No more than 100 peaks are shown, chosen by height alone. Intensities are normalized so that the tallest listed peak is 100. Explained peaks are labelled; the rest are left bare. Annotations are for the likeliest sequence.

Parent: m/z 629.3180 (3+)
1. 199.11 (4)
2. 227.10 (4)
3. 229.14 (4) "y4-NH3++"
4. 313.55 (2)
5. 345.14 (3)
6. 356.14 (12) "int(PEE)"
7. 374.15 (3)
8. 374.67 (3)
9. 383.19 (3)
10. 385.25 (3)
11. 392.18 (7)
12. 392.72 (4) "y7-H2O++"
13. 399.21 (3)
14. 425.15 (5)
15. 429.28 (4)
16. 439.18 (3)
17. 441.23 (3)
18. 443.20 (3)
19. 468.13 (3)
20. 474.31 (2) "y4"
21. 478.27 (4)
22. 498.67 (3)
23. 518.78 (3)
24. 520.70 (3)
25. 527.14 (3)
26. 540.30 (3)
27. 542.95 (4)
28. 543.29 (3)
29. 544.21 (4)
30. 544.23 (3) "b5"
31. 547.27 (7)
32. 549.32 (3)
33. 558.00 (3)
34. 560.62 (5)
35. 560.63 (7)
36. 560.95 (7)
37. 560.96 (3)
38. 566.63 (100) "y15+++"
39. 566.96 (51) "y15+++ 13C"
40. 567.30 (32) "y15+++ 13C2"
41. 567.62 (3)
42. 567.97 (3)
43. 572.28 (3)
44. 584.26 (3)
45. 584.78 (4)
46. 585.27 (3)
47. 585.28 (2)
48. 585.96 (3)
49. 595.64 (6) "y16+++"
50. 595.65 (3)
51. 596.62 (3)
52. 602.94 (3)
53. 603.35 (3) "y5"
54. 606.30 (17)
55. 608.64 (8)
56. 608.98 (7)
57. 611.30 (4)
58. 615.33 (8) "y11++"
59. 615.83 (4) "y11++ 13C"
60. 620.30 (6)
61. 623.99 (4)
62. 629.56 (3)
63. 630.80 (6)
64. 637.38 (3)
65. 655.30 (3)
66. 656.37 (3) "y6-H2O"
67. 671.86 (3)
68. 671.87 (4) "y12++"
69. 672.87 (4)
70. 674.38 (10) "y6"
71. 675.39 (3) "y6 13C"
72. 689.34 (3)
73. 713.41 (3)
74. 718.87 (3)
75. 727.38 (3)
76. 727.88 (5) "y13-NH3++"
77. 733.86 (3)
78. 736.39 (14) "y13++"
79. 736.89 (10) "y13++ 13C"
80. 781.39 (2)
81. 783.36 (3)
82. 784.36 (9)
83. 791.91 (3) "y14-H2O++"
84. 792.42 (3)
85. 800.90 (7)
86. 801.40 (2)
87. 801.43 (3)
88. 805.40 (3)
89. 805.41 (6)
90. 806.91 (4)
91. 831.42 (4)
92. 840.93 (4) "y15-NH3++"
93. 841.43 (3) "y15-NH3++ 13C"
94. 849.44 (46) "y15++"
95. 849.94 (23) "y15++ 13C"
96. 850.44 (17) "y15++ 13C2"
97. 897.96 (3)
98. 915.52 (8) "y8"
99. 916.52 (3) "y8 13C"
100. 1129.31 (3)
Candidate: TSPEEIDAQLQAEKQKA [0.90]
Matched intensity: 57%
From protein: 28 kDa heat- and acid-stable phosphoprotein (Pdap1, Q3UHX2)
Position in protein: 18-34
Measured neutral mass: 1884.932 Da

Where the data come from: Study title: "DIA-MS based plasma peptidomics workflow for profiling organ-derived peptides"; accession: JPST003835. The specimen is from Mus musculus. The sample: material: plasma; extract: endogenous peptide extract. The workflow contained no protease digestion step. Note that the instrument was timsTOF HT.